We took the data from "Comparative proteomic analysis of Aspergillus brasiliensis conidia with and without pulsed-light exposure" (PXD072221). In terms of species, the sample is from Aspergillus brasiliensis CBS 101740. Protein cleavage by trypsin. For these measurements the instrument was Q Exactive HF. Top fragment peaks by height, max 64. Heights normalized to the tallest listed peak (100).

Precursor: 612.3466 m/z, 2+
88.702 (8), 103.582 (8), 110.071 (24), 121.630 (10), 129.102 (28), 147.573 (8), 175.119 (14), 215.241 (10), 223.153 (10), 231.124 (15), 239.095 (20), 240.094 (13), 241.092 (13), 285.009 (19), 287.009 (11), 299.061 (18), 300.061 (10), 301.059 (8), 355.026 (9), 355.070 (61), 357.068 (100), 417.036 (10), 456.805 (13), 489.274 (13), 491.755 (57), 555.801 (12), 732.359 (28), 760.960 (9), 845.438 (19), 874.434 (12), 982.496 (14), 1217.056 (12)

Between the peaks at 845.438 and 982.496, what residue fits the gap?
The gap equals 137.058 and corresponds to histidine (H), which has a residue mass of 137.059.

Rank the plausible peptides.
IKHIQDASGVR, secure, 99%

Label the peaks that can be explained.
110.071: imm H, 175.119: y1, 489.274: y5, 491.755: y9++, 555.801: y10++, 732.359: y7, 845.438: y8, 982.496: y9